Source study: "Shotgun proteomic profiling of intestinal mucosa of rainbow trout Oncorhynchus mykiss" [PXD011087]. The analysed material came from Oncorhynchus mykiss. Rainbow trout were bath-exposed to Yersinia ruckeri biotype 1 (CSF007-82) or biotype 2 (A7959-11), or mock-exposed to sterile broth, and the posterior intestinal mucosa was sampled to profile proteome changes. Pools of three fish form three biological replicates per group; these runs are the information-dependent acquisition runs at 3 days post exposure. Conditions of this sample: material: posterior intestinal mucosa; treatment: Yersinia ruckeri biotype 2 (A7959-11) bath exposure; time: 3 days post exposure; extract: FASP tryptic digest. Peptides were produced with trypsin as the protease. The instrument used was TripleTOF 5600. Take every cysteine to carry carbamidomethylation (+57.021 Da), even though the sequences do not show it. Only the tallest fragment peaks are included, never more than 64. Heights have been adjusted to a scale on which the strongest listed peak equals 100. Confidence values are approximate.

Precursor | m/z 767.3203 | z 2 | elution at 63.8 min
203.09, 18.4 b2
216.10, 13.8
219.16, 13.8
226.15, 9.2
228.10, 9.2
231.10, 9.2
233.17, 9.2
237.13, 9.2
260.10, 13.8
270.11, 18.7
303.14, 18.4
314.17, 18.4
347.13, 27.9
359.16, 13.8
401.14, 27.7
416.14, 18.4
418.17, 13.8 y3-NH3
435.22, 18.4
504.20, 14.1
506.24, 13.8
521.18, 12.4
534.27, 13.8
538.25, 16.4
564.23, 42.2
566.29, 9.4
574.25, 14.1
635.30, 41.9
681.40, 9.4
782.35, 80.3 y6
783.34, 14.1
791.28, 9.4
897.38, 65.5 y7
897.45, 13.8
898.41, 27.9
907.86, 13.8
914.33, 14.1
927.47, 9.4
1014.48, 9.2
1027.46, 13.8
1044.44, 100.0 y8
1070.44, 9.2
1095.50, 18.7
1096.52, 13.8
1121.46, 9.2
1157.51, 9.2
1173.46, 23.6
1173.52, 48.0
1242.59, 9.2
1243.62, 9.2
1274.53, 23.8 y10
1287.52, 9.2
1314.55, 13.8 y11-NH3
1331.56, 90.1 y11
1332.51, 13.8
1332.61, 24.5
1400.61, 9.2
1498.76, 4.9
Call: AMGTEFDFAEMER 0.90
Formula: C65H96N16O23S2
Precursor mass error: -1.0 ppm
Bond coverage: 5 of 12
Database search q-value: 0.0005
Residues the ladder does not order: A1-M2, T4-E5, F8-R13